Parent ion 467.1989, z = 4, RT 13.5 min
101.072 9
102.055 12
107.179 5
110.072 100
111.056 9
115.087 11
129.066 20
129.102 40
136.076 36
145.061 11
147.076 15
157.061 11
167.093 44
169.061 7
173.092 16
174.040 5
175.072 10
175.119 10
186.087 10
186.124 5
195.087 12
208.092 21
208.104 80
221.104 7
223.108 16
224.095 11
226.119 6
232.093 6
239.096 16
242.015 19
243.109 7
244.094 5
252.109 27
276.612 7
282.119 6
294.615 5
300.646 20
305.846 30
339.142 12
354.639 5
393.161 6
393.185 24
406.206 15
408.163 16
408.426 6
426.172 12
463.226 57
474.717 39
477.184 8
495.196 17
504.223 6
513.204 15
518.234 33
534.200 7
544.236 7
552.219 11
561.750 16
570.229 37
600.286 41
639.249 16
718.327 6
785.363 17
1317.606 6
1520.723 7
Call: [Carbamidomethyl]-HGSSSGSSSSYGQHGSGSR (65%) or H[Carbamidomethyl]GSSSGSSSSYGQHGSGSR (25%)
Protein: Hornerin (HRNR, Q86YZ3); Organism: Homo sapiens; Neutral mass: 1864.766 Da
Labelled peaks for the first candidate: 101.072: immonium Q; 110.072: immonium H; 136.076: immonium Y; 145.061: int. GS; 147.076: int. SS-CO; 157.061: int. SS-H2O; 167.093: a1; 175.072: int. SS; 175.119: y1; 186.087: int. GQ; 195.087: b1; 223.108: y5-H2O++; 232.093: int. GSS; 252.109: b2; 276.612: b6-H2O++; 282.119: int. HGS; 300.646: y6++; 339.142: b3; 393.185: y8++; 406.206: y4; 408.163: b4-H2O; 426.172: b4; 463.226: y5; 474.717: y9++; 495.196: b5-H2O; 513.204: b5; 518.234: y10++; 552.219: b6-H2O; 561.750: y11++; 570.229: b6; 600.286: y6; 639.249: b7-H2O; 785.363: y8

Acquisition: The biological source of the sample is Homo sapiens. The peptides come from proteins digested with trypsin. The measurements used Orbitrap Eclipse as the mass spectrometer and HCD for fragmentation.